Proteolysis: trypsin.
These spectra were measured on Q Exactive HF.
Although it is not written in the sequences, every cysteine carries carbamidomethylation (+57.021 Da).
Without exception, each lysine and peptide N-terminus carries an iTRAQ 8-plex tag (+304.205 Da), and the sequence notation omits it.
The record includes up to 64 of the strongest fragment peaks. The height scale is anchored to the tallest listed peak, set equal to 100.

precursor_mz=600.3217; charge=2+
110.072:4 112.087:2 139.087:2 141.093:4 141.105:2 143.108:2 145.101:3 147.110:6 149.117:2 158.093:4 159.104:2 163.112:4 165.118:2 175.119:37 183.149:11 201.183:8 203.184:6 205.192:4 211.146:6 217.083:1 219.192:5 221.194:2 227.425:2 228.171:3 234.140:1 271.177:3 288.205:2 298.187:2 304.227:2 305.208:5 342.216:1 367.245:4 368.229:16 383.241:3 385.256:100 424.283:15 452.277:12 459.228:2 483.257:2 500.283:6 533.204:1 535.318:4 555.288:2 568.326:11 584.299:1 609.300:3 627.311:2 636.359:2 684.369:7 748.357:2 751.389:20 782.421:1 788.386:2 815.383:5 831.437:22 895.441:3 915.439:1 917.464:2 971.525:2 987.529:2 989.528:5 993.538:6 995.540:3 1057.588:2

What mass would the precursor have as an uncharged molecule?
Result 1198.629 Da; calc: (m/z − 1.00728) × 2.

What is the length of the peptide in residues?
Residues: 7.

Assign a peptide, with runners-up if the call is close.
FM[Oxidation]TDPIR (confidence 98%)

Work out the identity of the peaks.
175.119 (y1); 288.205 (y2); 385.256 (y3); 500.283 (y4); 748.357 (y6); 452.277 (b1); 815.383 (b4); 158.093 (y1-NH3); 271.177 (y2-NH3); 367.245 (y3-H2O); 368.229 (y3-NH3); 483.257 (y4-NH3); 584.299 (y5-NH3); 684.369 (y6-CH4SO); 535.318 (b2-CH4SO); 751.389 (b4-CH4SO); 424.283 (a1); 568.326 (p-CH4SO 2+); 183.149 (int(PI-CO)); 211.146 (int(PI)); 217.083 (int(TD)); 112.087 (immonium R-NH3)

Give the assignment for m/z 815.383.
Peak at m/z 815.383, assigned b4: the first 4 residues (FMTD), charge 1+.

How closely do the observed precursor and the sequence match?
Against the calculated m/z of 600.3234, the error is -2.9 ppm.

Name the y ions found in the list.
y1, y2, y3, y4 and y6.

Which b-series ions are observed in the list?
b1 and b4.